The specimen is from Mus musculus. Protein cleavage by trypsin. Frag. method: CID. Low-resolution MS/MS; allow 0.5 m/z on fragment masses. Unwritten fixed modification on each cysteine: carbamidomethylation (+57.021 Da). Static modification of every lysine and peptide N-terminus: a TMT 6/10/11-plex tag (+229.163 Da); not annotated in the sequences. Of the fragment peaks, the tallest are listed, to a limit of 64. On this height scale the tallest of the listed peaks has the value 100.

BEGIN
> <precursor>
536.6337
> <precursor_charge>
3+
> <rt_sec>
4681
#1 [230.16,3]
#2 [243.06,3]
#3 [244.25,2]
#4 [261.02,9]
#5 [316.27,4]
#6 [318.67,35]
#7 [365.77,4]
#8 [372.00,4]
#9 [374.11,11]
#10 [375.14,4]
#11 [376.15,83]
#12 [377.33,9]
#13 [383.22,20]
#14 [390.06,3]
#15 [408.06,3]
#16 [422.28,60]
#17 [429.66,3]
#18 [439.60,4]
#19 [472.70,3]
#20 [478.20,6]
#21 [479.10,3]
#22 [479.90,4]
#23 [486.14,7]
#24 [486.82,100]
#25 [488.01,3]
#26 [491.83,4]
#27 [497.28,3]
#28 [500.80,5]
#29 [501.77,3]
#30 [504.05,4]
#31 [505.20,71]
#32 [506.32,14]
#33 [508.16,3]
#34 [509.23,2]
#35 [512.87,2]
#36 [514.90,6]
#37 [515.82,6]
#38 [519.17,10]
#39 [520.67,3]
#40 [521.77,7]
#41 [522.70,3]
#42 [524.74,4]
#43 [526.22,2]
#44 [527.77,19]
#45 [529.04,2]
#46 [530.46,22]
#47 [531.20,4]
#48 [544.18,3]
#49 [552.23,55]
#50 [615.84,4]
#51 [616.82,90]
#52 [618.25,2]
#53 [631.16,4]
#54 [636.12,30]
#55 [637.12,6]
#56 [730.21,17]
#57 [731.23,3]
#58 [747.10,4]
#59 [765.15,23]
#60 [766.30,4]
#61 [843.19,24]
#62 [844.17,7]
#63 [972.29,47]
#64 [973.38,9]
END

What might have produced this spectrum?
SLNWLEMEK (almost certain, 99%)

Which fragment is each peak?
318.67 y3^2, 374.11 y4-H2O^2, 376.15 y1, 377.33 y1 iso1, 383.22 y4^2, 422.28 b5^2, 439.60 y5^2, 486.82 b6^2, 505.20 y2, 506.32 y2 iso1, 530.46 precursor-H2O^3, 544.18 b3, 552.23 b7^2, 616.82 b8^2, 636.12 y3, 730.21 b4, 731.23 b4 iso1, 765.15 y4, 766.30 y4 iso1, 843.19 b5, 844.17 b5 iso1, 972.29 b6, 973.38 b6 iso1

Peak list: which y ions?
y1, y2, y3, y4 and y5.

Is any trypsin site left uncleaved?
None present.

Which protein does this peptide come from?
Proteasome assembly chaperone 2 (Psmg2, Q9EST4), residues 157 to 165.